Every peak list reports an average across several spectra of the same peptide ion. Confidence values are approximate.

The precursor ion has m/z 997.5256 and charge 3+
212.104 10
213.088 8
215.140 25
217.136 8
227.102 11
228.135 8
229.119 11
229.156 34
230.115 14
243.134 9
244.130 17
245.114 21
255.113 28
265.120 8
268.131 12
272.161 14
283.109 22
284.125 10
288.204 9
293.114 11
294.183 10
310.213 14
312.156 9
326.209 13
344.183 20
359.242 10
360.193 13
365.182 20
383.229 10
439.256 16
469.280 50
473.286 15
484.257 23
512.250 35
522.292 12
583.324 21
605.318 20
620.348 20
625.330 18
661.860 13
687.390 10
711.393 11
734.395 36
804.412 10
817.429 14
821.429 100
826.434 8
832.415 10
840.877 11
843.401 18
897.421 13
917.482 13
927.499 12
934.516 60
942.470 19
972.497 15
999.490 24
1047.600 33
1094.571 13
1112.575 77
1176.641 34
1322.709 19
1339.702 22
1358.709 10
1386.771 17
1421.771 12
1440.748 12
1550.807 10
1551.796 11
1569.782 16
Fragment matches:
m/z 215.140: int(EL-CO)
m/z 229.119: b2
m/z 243.134: int(EL)
m/z 265.120: int(TY)
m/z 268.131: b3-H2O
m/z 288.204: y2
m/z 293.114: int(YE)
m/z 310.213: int(PLV)
m/z 359.242: y3
m/z 439.256: int(PLVE)
m/z 473.286: y4
m/z 605.318: b12++
m/z 620.348: y5
m/z 661.860: b13++
m/z 711.393: b14++
m/z 734.395: y6
m/z 817.429: b16-H2O++
m/z 821.429: y7
m/z 826.434: b16++
m/z 843.401: b8
m/z 917.482: y8-NH3
m/z 934.516: y8
m/z 942.470: b9
m/z 972.497: b18++
m/z 999.490: b10
m/z 1047.600: y9
m/z 1094.571: b11-H2O
m/z 1112.575: b11
m/z 1176.641: y10
m/z 1322.709: b13
m/z 1339.702: y11
m/z 1421.771: b14
m/z 1440.748: y12
m/z 1550.807: b15
m/z 1551.796: y13-H2O
m/z 1569.782: y13
Suggested sequence: IN[Deamidated]GSYHAVVGLPLVETYELLSNFNALR (99%)
Mods: deamidation on N2 | Formula: C137H212N34O41 | Calculated mass: 2989.5549 Da | Backbone bonds with an ion: 19 of 26 | Taxon: Escherichia coli | Residues the ladder does not order: I1-N2, G3-V8, L26-R27

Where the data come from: Sample from Escherichia coli. Ions fragmented via HCD.